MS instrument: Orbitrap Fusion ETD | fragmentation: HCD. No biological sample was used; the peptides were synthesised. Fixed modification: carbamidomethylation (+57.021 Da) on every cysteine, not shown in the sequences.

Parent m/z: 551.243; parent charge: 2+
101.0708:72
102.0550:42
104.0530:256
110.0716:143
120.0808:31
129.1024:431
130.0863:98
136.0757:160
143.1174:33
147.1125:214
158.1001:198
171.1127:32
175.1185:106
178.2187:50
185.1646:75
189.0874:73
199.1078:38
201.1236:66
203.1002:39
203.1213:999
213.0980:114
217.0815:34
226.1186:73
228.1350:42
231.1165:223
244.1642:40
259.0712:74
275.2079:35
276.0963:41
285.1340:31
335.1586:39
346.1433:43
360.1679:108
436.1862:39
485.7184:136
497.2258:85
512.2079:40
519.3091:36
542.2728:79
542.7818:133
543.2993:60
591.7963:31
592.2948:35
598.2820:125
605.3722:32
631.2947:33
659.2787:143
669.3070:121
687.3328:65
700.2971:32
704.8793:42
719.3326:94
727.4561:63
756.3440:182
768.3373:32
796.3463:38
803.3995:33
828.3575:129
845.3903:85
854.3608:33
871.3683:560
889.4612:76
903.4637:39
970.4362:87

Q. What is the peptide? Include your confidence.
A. MVDSATHFHG
P(correct): 99%
Alternatives: -

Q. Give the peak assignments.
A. 104.0530 is Imm-M | 110.0716 is Imm-H | 120.0808 is Imm-F | 203.1213 is a2 | 213.0980 is y2 | 231.1165 is b2 | 285.1340 is int HF | 335.1586 is y6^2 | 346.1433 is b3 | 360.1679 is y3 | 436.1862 is y8^2 | 485.7184 is y9^2 | 497.2258 is y4 | 669.3070 is y6 | 756.3440 is y7 | 871.3683 is y8 | 970.4362 is y9

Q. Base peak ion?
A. The annotation at m/z 203.1213 is a2, which stands for the first 2 residues (MV), charge 1+, minus CO.